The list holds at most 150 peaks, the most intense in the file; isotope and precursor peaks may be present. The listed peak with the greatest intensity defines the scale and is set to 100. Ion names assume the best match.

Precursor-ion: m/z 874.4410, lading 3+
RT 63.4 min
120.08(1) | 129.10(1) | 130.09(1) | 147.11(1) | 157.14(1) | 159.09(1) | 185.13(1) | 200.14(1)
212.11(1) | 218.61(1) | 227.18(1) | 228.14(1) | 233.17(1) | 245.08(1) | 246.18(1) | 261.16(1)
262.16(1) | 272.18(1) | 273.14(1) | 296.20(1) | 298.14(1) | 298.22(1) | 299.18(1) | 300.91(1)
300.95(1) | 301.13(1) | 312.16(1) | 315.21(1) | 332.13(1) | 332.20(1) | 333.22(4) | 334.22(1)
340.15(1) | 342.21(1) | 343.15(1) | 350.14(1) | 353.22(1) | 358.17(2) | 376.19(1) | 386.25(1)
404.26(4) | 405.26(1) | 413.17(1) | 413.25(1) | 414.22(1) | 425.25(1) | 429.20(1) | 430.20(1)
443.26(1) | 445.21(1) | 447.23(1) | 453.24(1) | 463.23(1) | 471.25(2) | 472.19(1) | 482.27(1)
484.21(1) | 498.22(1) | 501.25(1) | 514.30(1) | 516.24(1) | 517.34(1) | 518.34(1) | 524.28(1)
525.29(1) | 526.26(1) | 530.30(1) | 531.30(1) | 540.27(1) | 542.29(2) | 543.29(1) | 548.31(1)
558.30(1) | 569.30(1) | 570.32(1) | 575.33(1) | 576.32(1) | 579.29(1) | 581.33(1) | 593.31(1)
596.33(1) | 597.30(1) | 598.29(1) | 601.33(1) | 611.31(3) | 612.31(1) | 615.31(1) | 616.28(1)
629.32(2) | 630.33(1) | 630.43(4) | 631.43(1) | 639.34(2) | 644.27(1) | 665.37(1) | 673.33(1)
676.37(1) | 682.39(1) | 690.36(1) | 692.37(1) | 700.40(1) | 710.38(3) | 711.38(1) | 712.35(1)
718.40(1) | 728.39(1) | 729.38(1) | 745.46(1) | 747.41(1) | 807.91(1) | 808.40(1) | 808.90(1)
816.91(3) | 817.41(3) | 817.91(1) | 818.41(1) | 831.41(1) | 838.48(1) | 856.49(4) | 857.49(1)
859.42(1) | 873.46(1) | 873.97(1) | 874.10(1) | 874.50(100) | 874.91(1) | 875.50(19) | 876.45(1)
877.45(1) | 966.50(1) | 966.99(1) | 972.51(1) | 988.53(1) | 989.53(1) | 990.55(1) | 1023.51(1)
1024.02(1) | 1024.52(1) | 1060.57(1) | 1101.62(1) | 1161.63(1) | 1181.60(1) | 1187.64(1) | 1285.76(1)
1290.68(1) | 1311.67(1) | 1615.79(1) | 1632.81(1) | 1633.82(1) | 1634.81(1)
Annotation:
- immonium F, 120.08
- y1-18, 129.10
- y1-17, 130.09
- y1, 147.11
- immonium W, 159.09
- a2, 233.17
- b2, 261.16
- b2 isotope, 262.16
- internal-FDS-18, 332.13
- y3, 332.20
- internal-PNM, 343.15
- internal-FDS, 350.14
- b3, 376.19
- internal-LNW, 414.22
- b4-18, 445.21
- y4, 447.23
- b4, 463.23
- internal-SLNW, 501.25
- a5, 548.31
- b5-18, 558.30
- y5, 575.33
- b5, 576.32
- internal-PNMETA, 644.27
- b6-17, 673.33
- y6, 676.37
- b6, 690.36
- y7, 747.41
- y15-18^2, 807.91
- y15-17^2, 808.40
- y15-17^2 isotope, 808.90
- y15^2, 816.91
- y15^2 isotope, 817.41
- y15^2 2nd isotope, 817.91
- y15^2 3rd isotope, 818.41
- b7-17, 859.42
- y8, 876.45
- y8 isotope, 877.45
- y17^2, 966.50
- y17^2 isotope, 966.99
- y9-17, 972.51
- y9, 989.53
- y9 isotope, 990.55
- y18^2, 1023.51
- y18^2 isotope, 1024.02
- y10, 1060.57
- y11, 1161.63
- y12, 1290.68
- y15, 1632.81
- y15 isotope, 1633.82
Top hit: IFDSLNWIPNMETAIEATKDANK (90%)
Mods: none; Formula: C116H181N29O38S; Calculated monoisotopic mass: 2620.2843 Da; Share of listed intensity explained: 12%; Observed mass: 2620.301 Da; Stretches of unproven order: I1-F2, W7-I8, P9-M11, A21-N22

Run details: The sample: material: bacterial cells; medium: meat simulation medium; time: exponential growth phase. Protein cleavage by trypsin. Spectra were acquired by HCD fragmentation; the instrument was Q Exactive HF-X.